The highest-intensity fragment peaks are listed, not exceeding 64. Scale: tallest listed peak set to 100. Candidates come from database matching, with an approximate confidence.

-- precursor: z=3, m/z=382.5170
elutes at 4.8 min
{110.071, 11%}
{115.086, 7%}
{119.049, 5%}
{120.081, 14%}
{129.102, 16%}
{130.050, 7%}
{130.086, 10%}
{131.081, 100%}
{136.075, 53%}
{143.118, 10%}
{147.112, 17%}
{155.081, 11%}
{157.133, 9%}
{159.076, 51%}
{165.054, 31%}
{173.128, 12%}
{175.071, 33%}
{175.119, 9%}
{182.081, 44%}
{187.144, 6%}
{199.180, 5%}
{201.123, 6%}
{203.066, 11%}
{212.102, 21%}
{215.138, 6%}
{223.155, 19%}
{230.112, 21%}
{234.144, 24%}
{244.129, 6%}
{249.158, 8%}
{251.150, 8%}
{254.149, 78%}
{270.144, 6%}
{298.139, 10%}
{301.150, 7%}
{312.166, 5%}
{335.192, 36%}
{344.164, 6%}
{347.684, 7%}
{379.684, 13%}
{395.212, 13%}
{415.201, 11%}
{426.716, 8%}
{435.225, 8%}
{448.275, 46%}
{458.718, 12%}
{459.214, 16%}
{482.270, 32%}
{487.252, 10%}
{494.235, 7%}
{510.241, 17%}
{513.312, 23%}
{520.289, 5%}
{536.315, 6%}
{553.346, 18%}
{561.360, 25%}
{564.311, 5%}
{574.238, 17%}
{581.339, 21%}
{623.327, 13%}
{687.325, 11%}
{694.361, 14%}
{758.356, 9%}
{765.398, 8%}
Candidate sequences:
  SAASAAIDHM[+15.9949]R, secure
Mods: oxidation on M10 | Monoisotopic mass: 1144.5295 Da | Explained intensity: 37% | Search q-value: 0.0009 | From protein: Probable malate dehydrogenase 2, mitochondrial (mdhB, Q54D04) | Residues: 262-272 | Protein's organism: Dictyostelium discoideum | Measured neutral mass: 1144.529 Da | Residues the ladder does not order: S1-A2, H9-M10
Peak assignments:
{110.071, 11%} H immonium
{115.086, 7%} ?
{119.049, 5%} ?
{120.081, 14%} ?
{129.102, 16%} ?
{130.050, 7%} ?
{130.086, 10%} ?
{131.081, 100%} a2
{136.075, 53%} ?
{143.118, 10%} ?
{147.112, 17%} ?
{155.081, 11%} ?
{157.133, 9%} ?
{159.076, 51%} b2
{165.054, 31%} ?
{173.128, 12%} ?
{175.071, 33%} ?
{175.119, 9%} y1
{182.081, 44%} ?
{187.144, 6%} ?
{199.180, 5%} ?
{201.123, 6%} ?
{203.066, 11%} ?
{212.102, 21%} b3-H2O
{215.138, 6%} ?
{223.155, 19%} ?
{230.112, 21%} b3
{234.144, 24%} ?
{244.129, 6%} ?
{249.158, 8%} ?
{251.150, 8%} ?
{254.149, 78%} ?
{270.144, 6%} ?
{298.139, 10%} ?
{301.150, 7%} int(AASA)
{312.166, 5%} y5-CH4SO(2+)
{335.192, 36%} ?
{344.164, 6%} y5(2+)
{347.684, 7%} y6-CH4SO(2+)
{379.684, 13%} y6(2+)
{395.212, 13%} y3-CH4SO
{415.201, 11%} y7(2+)
{426.716, 8%} y8-CH4SO(2+)
{435.225, 8%} ?
{448.275, 46%} ?
{458.718, 12%} y8(2+)
{459.214, 16%} b6
{482.270, 32%} ?
{487.252, 10%} ?
{494.235, 7%} y9(2+)
{510.241, 17%} y4-CH4SO
{513.312, 23%} ?
{520.289, 5%} ?
{536.315, 6%} ?
{553.346, 18%} ?
{561.360, 25%} ?
{564.311, 5%} ?
{574.238, 17%} y4
{581.339, 21%} ?
{623.327, 13%} y5-CH4SO
{687.325, 11%} b8
{694.361, 14%} y6-CH4SO
{758.356, 9%} y6
{765.398, 8%} y7-CH4SO

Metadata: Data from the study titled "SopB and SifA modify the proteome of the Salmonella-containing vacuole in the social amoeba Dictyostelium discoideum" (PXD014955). Species listed for the study: Dictyostelium discoideum and Salmonella enterica subsp. enterica serovar Typhimurium str. 14028S. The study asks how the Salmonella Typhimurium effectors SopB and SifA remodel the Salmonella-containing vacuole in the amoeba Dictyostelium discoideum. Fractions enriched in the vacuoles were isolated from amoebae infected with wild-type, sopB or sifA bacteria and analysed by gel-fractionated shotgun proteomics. Conditions of this sample: fraction: gel slice 7. The protease here was trypsin. Peptides were fragmented with HCD and the spectra were recorded on Q Exactive.